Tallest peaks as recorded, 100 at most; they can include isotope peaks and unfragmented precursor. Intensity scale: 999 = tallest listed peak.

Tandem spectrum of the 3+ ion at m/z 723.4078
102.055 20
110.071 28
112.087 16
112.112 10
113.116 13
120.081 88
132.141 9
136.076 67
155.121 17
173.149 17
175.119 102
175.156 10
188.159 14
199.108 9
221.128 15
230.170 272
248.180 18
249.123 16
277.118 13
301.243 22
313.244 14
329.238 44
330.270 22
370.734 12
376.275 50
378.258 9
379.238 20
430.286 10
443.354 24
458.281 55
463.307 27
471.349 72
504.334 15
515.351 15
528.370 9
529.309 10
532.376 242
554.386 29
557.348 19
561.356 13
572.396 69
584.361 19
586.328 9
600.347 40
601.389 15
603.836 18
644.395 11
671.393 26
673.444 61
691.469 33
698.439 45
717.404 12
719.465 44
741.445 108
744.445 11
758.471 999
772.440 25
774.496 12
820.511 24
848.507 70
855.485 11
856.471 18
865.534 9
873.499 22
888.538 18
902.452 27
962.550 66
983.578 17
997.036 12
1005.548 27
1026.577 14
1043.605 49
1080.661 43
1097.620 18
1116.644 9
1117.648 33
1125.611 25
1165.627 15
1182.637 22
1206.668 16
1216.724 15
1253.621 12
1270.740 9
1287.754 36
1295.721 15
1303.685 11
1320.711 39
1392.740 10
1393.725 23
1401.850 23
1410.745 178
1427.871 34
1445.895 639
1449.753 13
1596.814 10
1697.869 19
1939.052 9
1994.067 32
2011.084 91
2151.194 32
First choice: [TMT6plex]-KLTFENYGLDPEK[TMT6plex]R
Est. probability: 98%
Modifications: a TMT 6/10/11-plex tag on the N-terminus and a TMT 6/10/11-plex tag on K13
Formula: C93[13C]8H160N22[15N]2O28
Theoretical neutral mass: 2167.2043 Da
Precursor mass error: -1.3 ppm
Protein: Transketolase (tkt, P66962)
Protein positions: 271-284
Species: Staphylococcus aureus
Precursor neutral mass: 2167.202 Da
Peak labels: 102.055 = imm E | 112.087 = imm R-17 | 120.081 = imm F | 136.076 = imm Y | 175.119 = y(1) | 221.128 = int(TF-28) | 230.170 = cleaved tag | 249.123 = int(TF) | 277.118 = int(FE) | 330.270 = a(1) | 370.734 = y(4)-18(2+) | 443.354 = a(2) | 471.349 = b(2) | 515.351 = y(2)-17 | 532.376 = y(2) | 554.386 = b(3)-18 | 572.396 = b(3) | 584.361 = int(PEK[TMT6plex]) | 603.836 = y(8)(2+) | 644.395 = y(3)-17 | 691.469 = a(4) | 717.404 = p-18(3+) | 719.465 = b(4) | 741.445 = y(4)-17 | 758.471 = y(4) | 820.511 = a(5) | 848.507 = b(5) | 855.485 = y(5)-18 | 856.471 = y(5)-17 | 873.499 = y(5) | 962.550 = b(6) | 1026.577 = y(7)-17 | 1043.605 = y(7) | 1097.620 = a(7) | 1125.611 = b(7) | 1182.637 = b(8) | 1206.668 = y(8) | 1295.721 = b(9) | 1303.685 = y(9)-17 | 1320.711 = y(9) | 1392.740 = b(10)-18 | 1393.725 = b(10)-17 | 1410.745 = b(10) | 1449.753 = y(10) | 1596.814 = y(11) | 1697.869 = y(12)

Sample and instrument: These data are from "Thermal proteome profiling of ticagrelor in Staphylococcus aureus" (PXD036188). The sample was obtained from Staphylococcus aureus. Sample conditions: tmt mix: ticagrelor doses and temperatures (2D thermal proteome profiling). The sample was digested using trypsin. Instrument = Q Exactive.